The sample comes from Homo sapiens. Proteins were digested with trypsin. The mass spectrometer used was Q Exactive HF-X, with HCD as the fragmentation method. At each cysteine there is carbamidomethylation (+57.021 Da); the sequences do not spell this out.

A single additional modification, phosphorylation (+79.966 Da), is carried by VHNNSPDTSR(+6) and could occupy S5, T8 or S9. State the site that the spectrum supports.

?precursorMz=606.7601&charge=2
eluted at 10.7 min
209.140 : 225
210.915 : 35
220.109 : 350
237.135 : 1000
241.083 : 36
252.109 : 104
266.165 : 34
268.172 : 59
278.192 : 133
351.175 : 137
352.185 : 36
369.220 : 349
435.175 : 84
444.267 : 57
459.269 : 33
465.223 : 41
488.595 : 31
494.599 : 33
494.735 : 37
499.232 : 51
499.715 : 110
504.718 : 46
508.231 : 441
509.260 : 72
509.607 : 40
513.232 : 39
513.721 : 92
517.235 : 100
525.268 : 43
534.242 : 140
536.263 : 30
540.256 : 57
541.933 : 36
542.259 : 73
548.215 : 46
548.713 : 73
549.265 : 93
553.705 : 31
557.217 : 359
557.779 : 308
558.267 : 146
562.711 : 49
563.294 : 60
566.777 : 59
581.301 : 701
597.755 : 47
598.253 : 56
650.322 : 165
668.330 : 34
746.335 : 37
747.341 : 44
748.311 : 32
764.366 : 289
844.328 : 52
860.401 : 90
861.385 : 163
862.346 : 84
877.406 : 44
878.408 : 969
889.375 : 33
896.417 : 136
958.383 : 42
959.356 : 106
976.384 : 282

S5 fits y3 at 369.220 and y5 at 581.301; the alternative, T8, fails to. The signal assigned to y2 at 268.172, y3 at 369.220 and y5 at 581.301 is compatible with S5 and not with S9. The peptide is VHNNS(ph)PDTSR(+6), with the modification on S5.

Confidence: very strong, 99%
Annotated peaks: 268.172 y2 +SR(+6), 369.220 y3 +T, 581.301 y5 +PD, 748.311 y6 +S(ph), 862.346 y7 +N, 976.384 y8 +N, 557.217 y9++ +H, 237.135 b2 +VH, 351.175 b3 +N, 465.223 b4 +N, 563.294 y5-H2O, 650.322 y6-H3PO4, 764.366 y7-H3PO4, 844.328 y7-H2O, 878.408 y8-H3PO4, 958.383 y8-H2O, 959.356 y8-NH3, 508.231 y9-H3PO4++, 548.215 y9-H2O++, 548.713 y9-NH3++, 534.242 b5-H3PO4, 746.335 b7-H3PO4, 209.140 a2, 557.779 precursor-H3PO4++, 597.755 precursor-H2O++, 598.253 precursor-NH3++, 252.109 int HN